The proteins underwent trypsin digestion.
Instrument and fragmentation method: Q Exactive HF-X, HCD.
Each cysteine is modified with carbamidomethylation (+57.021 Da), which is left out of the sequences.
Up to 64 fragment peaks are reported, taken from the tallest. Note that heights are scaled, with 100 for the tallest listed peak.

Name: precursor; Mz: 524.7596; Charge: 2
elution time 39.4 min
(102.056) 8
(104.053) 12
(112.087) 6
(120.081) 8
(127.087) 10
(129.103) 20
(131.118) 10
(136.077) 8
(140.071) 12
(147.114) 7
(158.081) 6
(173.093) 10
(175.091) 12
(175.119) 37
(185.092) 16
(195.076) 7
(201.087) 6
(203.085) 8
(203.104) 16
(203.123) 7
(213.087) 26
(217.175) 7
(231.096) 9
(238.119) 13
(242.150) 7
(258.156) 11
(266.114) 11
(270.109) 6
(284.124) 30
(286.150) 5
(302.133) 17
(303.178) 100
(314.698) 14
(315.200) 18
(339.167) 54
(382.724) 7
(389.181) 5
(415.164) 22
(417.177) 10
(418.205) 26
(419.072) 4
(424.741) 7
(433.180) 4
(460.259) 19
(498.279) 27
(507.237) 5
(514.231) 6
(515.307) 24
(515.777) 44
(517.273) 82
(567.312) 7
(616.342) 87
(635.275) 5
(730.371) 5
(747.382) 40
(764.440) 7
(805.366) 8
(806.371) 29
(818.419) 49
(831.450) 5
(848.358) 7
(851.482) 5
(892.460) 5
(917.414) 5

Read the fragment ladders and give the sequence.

The precursor ion at m/z 524.7596 carries charge 2+, so its neutral mass is 1047.505 Da.

y ions, from the C-terminus, starting at water plus a proton (19.018):
y1 175.119: +156.101 = R
y2 303.178: +128.059 = Q
y3 418.205: +115.027 = D
y4 517.273: +99.068 = V
y5 616.342: +99.069 = V
y6 747.382: +131.040 = M
y7 818.419: +71.037 = A
Last y ion to whole peptide (MH+): 230.09 = a mass that would fit E + T, or M + V

b series read N-terminus first; origin at a proton (1.007):
b2 231.096: +230.089 = a mass that would fit E + T
b3 302.133: +71.037 = A
b4 433.180: +131.047 = M

Result: [gap 230.089]AMVVDQR, incomplete where a mass is shown.

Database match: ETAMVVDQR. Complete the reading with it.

230.089 = ET (calculated 230.090)
Peptide mass: 1047.502 Da (calculated).

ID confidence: near certain
Peak labels: a_1 (102.056) | imm(M) (104.053) | imm(R-17) (112.087) | internal TA (173.093) | internal AM-28 (175.091) | y_1 (175.119) | internal AM (203.085) | a_2 (203.104) | b_2-18 (213.087) | b_2 (231.096) | b_3-18 (284.124) | y_2-17 (286.150) | b_3 (302.133) | y_2 (303.178) | b_4-18 (415.164) | y_3 (418.205) | b_4 (433.180) | b_5-18 (514.231) | y_4 (517.273) | y_5 (616.342) | y_6 (747.382) | y_7 (818.419)